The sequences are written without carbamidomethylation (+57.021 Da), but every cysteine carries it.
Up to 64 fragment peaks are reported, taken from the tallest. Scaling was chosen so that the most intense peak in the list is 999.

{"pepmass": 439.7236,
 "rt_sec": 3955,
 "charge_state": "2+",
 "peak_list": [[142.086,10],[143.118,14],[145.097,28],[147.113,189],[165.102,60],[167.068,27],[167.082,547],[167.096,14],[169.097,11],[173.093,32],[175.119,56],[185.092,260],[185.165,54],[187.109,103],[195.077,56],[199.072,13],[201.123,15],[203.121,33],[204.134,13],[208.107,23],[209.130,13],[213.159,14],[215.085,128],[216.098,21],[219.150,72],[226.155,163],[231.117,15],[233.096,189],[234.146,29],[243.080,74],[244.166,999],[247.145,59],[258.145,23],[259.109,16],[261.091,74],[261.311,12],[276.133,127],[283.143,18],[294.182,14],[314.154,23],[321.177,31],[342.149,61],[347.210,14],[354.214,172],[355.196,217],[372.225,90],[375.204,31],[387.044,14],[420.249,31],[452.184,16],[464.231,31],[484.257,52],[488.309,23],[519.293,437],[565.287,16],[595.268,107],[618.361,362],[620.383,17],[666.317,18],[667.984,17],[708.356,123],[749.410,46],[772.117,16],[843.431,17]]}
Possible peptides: {"EMVFQPK": "90%"}
Molecular formula: C40H63N9O11S
Intensity explained: 60%
Bond coverage: 6 of 6
Measured neutral mass: 877.433 Da
Labelled peaks:
147.113  y1
203.121  MV-CO internal
219.150  VF-CO internal
226.155  y2-H2O
231.117  MV internal
233.096  a2
243.080  b2-H2O
244.166  y2
247.145  VF internal
261.091  b2
276.133  FQ internal
342.149  b3-H2O
354.214  y3-H2O
355.196  y3-NH3
372.225  y3
375.204  y6^2+
519.293  y4
618.361  y5

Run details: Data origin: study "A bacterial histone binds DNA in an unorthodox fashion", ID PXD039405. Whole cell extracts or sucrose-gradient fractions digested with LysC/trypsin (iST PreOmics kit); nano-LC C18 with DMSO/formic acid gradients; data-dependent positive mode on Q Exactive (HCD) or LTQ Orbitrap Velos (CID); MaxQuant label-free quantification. Protein digestion was performed with trypsin. Fragmentation type: HCD.